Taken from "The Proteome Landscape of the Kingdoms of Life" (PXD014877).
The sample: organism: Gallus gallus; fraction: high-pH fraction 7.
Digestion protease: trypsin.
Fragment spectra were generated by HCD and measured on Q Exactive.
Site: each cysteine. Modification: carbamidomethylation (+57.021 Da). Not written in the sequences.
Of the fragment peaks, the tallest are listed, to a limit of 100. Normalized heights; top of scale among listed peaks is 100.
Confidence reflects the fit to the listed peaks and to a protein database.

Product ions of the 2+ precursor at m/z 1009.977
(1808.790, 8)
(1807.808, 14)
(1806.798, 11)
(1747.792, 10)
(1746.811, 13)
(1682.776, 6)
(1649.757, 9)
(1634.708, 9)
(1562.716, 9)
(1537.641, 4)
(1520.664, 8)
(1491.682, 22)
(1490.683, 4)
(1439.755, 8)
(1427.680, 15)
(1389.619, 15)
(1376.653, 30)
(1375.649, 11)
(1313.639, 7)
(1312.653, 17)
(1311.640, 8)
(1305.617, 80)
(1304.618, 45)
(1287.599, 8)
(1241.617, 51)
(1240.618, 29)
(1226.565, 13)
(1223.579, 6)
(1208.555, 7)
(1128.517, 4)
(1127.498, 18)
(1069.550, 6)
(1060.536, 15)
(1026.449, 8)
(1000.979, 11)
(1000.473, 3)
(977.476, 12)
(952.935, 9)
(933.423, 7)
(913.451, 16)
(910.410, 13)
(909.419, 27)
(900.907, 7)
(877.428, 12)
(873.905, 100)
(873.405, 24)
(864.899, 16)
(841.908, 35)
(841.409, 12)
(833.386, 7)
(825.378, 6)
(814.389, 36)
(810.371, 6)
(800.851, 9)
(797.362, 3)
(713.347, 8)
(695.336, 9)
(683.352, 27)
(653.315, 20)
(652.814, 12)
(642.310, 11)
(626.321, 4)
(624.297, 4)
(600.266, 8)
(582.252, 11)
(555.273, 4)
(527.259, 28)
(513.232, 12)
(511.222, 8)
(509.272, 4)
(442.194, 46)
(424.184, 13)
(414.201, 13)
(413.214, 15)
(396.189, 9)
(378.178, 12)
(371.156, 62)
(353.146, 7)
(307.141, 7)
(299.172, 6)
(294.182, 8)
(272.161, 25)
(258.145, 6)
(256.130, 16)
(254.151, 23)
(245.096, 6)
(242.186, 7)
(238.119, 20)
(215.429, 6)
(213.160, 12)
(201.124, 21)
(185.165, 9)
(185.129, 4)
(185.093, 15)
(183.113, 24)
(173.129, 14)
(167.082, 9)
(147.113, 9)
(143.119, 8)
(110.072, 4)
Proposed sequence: SIALNMYVTSEHTYDFK
Estimated confidence: 0.70
Not ruled out: SLALNMYVTSEHTYDFK 0.30
Peak annotations for the leading candidate:
ion	m/z
y1	147.113
y2	294.182
y6	810.371
y8	1026.449
y9	1127.498
y10	1226.565
y11	1389.619
y12	1520.664
y13	1634.708
y14	1747.792
b2	201.124
b3	272.161
y10-18	1208.555
y15-18(2+)	900.907
b2-18	183.113
b3-18	254.151
b14-17(2+)	797.362
a2	173.129
prec-18(2+)	1000.979
imm(H)	110.072